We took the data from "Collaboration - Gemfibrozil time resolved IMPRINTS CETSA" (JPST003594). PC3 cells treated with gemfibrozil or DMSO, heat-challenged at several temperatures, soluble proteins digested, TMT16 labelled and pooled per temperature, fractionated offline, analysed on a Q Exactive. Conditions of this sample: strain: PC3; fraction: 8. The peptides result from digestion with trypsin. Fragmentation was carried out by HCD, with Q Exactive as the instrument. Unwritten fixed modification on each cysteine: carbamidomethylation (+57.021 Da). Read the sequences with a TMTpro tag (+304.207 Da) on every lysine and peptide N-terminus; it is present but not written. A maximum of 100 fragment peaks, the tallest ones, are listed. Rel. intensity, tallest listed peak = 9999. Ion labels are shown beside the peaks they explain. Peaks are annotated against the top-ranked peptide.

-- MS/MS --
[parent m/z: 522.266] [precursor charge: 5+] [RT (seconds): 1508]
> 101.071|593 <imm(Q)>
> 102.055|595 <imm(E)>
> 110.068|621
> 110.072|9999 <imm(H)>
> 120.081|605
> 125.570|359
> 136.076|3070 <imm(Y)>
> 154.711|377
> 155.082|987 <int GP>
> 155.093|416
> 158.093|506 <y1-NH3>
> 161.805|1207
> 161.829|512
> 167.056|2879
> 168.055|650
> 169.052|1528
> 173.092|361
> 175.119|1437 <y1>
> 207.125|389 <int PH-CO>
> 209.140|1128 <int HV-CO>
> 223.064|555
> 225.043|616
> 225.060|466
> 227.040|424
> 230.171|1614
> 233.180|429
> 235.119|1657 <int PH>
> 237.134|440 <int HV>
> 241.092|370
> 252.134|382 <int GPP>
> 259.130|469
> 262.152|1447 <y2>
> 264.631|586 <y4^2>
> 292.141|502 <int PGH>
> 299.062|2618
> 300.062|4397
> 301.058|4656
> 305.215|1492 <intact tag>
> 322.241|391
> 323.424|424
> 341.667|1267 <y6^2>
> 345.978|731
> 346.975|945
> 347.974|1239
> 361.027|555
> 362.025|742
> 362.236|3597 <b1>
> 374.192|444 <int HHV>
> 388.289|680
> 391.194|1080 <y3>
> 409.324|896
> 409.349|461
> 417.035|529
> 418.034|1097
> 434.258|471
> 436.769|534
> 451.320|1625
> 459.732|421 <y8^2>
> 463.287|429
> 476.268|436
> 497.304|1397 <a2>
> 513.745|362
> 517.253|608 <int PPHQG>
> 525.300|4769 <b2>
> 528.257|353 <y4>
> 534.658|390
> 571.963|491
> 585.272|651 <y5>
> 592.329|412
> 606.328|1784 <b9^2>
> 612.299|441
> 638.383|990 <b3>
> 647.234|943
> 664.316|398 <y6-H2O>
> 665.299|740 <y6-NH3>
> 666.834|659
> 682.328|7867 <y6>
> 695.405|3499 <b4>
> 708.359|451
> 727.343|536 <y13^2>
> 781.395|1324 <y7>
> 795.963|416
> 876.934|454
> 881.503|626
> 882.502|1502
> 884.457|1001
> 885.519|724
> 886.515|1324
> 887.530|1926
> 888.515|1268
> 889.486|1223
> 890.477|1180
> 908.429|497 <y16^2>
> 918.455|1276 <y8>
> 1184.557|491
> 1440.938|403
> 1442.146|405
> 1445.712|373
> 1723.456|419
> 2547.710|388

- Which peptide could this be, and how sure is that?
  GYLGPPHQGPPM(ox)HHVPGHESR
Reliability: very strong, 99%

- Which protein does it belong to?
  Cleavage stimulation factor subunit 2 (CSTF2, P33240), residues 345 to 365.